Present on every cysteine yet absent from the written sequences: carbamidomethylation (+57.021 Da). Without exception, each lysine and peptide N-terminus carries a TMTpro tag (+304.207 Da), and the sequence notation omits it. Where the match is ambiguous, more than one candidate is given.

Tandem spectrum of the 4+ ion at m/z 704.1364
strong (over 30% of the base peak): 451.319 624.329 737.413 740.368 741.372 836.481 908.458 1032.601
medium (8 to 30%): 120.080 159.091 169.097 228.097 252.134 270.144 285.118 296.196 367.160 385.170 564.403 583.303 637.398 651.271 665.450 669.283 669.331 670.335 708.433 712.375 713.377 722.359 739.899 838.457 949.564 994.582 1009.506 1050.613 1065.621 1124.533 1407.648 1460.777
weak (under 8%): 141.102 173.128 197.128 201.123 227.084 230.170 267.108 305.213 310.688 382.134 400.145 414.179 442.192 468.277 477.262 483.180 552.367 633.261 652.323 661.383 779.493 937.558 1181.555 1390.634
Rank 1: GDFIVLTVGEPMGQAGGTNTLK
Chance of being right: 0.99
Modified residues: only the fixed ones | Calculated mass: 2812.5290 Da | Mass error: -4.4 ppm | Backbone bonds with an ion: 14 of 21 | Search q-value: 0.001
Interpreted peaks: 737.41 = b4, 451.32 = y1, 836.48 = b5, 1032.60 = b7-H2O, 624.33 = b3, 564.40 = y2, 739.90 = y12++, 1460.78 = y12-H2O, 994.58 = y7, 120.08 = imm(F), 949.56 = b6, 1050.61 = b7, 665.45 = y3, 1065.62 = y8, 414.18 = int PMGQ, 937.56 = y6, 779.49 = y4, 305.21 = intact tag, 477.26 = b2, 173.13 = int TV-CO, 201.12 = int TV

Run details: Digestion: trypsin. Run on Orbitrap Exploris 480. Note that fragments of known charge are reported as if singly charged.